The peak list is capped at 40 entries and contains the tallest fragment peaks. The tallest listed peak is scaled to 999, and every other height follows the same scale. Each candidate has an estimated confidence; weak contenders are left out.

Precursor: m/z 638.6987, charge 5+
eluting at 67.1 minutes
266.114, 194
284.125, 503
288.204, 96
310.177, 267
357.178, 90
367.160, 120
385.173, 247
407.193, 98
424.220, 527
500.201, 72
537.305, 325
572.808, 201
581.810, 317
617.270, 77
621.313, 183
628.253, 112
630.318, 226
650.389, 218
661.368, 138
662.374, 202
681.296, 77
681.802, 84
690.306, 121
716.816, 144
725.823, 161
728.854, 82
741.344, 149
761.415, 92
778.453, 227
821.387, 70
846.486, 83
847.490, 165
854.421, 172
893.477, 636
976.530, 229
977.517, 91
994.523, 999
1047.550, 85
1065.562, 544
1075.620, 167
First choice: EYHDQAAEIHGQAVNAAEDHSWQAVDAVK 60%; else something else 40%
Annotated peaks:
ion	m/z
b12 2+	690.306
b13 2+	725.823
b11-H2O 2+	617.270
b12-H2O 2+	681.296
b12-NH3 2+	681.802
b13-H2O 2+	716.816
Likely interfering peptide: DPATDQLINYK (2+), giving b3 284.125, y2 310.177, b4 385.173, y3 424.220, b5 500.201, y4 537.305, b6 628.253, y5 650.389, b7 741.344, b8 854.421, y7 893.477, y8 994.523, y9 1065.562

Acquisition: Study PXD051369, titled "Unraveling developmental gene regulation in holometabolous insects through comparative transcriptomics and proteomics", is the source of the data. Species sampled: Bombyx mori. Developmental time course of the silkworm Bombyx mori covering egg, larval, pupal and adult stages, profiled by paired proteomics and 3' RNA-seq from the same whole-animal samples. Five pooled replicates per timepoint were measured by label-free single-shot proteomics to characterise stage-specific protein dynamics and compare them with transcripts and with Drosophila melanogaster. The sample: material: whole animal; time: pupa, day 3 post-pupation; stage: pupa. enzyme=trypsin. The spectra come from Orbitrap Exploris 480, and fragmentation was by HCD.